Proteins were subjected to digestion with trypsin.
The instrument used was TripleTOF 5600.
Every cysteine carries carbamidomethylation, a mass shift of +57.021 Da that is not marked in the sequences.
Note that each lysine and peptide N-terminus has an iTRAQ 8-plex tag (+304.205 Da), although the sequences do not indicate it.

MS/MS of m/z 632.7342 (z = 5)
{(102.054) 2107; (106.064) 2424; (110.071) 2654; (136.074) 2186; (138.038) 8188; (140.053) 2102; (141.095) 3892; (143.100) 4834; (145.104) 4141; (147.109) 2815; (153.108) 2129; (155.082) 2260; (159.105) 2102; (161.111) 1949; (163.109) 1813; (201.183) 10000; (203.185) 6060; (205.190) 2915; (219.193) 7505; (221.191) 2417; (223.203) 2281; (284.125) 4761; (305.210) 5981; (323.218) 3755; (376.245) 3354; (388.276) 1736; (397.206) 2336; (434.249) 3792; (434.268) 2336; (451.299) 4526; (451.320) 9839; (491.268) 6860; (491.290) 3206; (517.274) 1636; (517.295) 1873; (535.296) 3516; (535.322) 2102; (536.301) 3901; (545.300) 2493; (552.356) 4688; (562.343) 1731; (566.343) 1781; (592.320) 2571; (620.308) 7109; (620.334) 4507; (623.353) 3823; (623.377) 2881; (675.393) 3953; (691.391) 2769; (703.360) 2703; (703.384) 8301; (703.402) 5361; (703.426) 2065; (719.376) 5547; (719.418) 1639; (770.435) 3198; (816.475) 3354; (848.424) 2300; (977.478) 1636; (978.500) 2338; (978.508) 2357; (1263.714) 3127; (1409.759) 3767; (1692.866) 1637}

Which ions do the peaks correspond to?
451.320: y(1) +K, 552.356: y(2) +T, 376.245: b(1) +A, 491.268: b(2) +D, 620.308: b(3) +E, 719.376: b(4) +V, 848.424: b(5) +E, 977.478: b(6) +E, 1409.759: b(7) +K, 1692.866: b(10) +PGE, 535.322: y(2)-NH3, 592.320: a(3), 397.206: PGEL internal, 102.054: Imm-E, 305.210: tag ion

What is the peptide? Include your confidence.
ADEVEEKPGELSQVEETETK
ID confidence: 99%
Runners-up: -

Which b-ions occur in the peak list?
b1, b2, b3, b4, b5, b6, b7 and b10.

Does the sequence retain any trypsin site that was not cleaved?
Missed cleavages: none.